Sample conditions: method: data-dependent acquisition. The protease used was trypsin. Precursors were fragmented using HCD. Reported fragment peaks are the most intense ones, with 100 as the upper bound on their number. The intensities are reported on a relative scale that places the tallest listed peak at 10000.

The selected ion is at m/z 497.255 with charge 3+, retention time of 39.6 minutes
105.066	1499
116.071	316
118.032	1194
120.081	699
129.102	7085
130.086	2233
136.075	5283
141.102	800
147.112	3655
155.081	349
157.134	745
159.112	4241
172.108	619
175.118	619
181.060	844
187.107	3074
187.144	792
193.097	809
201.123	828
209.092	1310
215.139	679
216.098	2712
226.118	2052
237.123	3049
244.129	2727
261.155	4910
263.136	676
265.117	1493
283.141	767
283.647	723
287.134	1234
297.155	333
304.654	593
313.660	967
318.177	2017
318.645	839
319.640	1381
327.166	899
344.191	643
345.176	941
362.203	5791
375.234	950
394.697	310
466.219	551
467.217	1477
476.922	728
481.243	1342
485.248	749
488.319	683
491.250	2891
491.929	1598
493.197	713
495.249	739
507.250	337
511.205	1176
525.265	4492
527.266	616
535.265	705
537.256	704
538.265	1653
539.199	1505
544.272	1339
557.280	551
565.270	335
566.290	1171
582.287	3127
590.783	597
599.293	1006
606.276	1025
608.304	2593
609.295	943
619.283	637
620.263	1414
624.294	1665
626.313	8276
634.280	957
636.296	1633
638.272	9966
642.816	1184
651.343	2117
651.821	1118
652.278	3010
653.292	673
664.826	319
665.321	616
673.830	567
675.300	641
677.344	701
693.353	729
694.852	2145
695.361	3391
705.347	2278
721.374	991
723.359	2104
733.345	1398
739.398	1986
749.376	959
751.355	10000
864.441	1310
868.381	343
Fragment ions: y_1-H2O+ = 129.102, y_1-NH3+ = 130.086, immonium Y = 136.075, y_1+ = 147.112, a_2+ = 159.112, b_2+ = 187.107, internal-LT-CO = 187.144, internal-LT = 215.139, internal-SQ = 216.098, internal-TY-CO = 237.123, y_2-NH3+ = 244.129, y_2+ = 261.155, y_4++ = 263.136, internal-TY = 265.117, internal-SQA = 287.134, b_3-H2O+ = 297.155, y_5-H2O++ = 304.654, y_5++ = 313.660, y_3-H2O+ = 344.191, y_3-NH3+ = 345.176, y_3+ = 362.203, precursor-H2O+++ = 491.250, y_4+ = 525.265, y_5-H2O+ = 608.304, b_6-H2O+ = 620.263, y_5+ = 626.313, b_6+ = 638.272, a_7+ = 723.359, b_7-H2O+ = 733.345, y_6+ = 739.398, b_7+ = 751.355, b_8+ = 864.441
What it could be: {"VSQALDILTYTNK + an aluminium ion in place of three protons (+23.958 Da) (site open)": "probable, 90%"}
Neutral mass: 1488.743 Da